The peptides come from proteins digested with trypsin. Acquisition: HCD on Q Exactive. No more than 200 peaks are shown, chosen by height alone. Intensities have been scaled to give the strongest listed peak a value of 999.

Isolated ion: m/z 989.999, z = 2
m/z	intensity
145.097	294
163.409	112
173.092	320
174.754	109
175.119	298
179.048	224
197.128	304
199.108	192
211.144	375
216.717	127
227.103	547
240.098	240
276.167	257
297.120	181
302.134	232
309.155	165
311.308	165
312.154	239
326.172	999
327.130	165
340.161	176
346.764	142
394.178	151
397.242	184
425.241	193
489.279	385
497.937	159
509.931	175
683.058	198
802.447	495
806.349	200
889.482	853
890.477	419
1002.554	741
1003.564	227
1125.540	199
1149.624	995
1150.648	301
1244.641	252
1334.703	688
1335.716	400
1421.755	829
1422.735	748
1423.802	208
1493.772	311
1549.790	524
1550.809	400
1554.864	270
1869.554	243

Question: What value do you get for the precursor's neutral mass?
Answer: Multiplying (m/z − 1.00728) by 2 gives a neutral mass of 1977.983 Da.

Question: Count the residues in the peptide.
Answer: Number of residues: 19.

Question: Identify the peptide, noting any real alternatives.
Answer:
1. TAEQGASGQFLSALENVTR (prob. 0.99)

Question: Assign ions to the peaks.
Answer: y1 (175.119); y2 (276.167); y4 (489.279); y7 (802.447); y8 (889.482); y9 (1002.554); y10 (1149.624); y12 (1334.703); y13 (1421.755); y15 (1549.790); b2 (173.092); b3 (302.134); a2 (145.097); y9 isotope (1003.564); y12 isotope (1335.716)

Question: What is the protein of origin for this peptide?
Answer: chitin synthase (MMYC01_202225, A0A175WEW8), residues 642 to 660.

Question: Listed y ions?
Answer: y1, y2, y4, y7, y8, y9, y10, y12, y13 and y15.

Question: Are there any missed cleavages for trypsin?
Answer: There are none.